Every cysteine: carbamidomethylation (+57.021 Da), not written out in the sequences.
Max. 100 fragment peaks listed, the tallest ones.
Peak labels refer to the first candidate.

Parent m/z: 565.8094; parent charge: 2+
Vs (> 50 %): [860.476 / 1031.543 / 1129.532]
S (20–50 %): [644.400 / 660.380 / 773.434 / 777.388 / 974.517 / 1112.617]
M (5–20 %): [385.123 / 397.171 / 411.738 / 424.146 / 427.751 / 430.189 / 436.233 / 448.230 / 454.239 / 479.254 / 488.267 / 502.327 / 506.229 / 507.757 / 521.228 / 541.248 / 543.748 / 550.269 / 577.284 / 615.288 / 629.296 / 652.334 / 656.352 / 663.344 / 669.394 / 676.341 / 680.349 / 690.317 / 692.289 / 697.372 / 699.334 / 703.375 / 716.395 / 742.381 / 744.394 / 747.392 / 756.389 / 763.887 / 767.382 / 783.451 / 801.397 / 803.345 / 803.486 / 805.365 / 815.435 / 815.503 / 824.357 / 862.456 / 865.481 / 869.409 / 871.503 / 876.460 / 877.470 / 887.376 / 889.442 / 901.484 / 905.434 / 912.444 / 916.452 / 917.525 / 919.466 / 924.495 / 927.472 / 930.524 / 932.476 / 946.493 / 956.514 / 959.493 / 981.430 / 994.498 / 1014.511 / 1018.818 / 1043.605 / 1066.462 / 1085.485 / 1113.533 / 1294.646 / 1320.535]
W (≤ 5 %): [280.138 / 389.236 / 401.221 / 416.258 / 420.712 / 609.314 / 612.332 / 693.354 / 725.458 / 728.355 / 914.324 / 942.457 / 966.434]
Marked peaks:
y3 +LQ(+0.98)K: 389.236
y4 +L: 502.327
y6 +AA: 644.400
y7 +E: 773.434
y8 +S: 860.476
y9 +N: 974.517
y10 +G: 1031.543
b7: 629.296
b8 +L: 742.381
y9-H2O: 956.514
y9-NH3²⁺: 479.254
y10-NH3: 1014.511
y10-NH3²⁺: 507.757
Candidate: VGNSEAALLQ(+0.98)K
Confidence in the match: 98%
Other contenders: none found
Elemental formula: C48H83N13O18
Bond coverage: 7 of 10

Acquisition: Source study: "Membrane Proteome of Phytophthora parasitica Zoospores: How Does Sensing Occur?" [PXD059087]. Organism(s): Phytophthora nicotianae. The sample was digested using trypsin. MS used: timsTOF Pro.